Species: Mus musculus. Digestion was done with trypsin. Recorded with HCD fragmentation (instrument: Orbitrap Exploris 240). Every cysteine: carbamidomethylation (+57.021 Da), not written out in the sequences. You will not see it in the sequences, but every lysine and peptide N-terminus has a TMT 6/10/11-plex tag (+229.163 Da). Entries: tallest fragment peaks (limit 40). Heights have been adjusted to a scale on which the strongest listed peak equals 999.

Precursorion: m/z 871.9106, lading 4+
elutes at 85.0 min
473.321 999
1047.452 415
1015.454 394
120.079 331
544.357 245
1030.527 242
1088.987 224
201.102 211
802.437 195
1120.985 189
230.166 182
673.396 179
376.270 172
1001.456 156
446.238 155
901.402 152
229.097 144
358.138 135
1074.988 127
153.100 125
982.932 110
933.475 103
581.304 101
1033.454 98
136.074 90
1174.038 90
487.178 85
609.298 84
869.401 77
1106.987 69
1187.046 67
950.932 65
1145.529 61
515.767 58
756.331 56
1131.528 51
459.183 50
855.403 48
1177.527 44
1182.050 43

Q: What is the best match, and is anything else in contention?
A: TDYM(+15.99)VGSYGPRAEEYEFLTPMEEAPK
Confidence in the match: very strong
Alternatives: none in contention

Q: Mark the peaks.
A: 120.079 is imm. F | 136.074 is imm. Y | 201.102 is int PM-CO | 229.097 is int PM | 230.166 is intact tag | 358.138 is int PME | 376.270 is y1 | 446.238 is b2 | 459.183 is int TPME | 473.321 is y2 | 487.178 is int PMEE | 515.767 is y7²⁺ | 544.357 is y3 | 581.304 is a3 | 609.298 is b3 | 673.396 is y4 | 756.331 is b4 | 802.437 is y5 | 855.403 is b5 | 901.402 is b14²⁺ | 933.475 is y6 | 982.932 is b15²⁺ | 1030.527 is y7 | 1047.452 is b16²⁺ | 1120.985 is b17²⁺ | 1177.527 is b18²⁺

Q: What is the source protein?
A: Rho GDP-dissociation inhibitor 1 (Arhgdia, Q99PT1), residues 142 to 167.

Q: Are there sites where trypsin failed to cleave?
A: The chain stayed uncut after R11, which makes 1.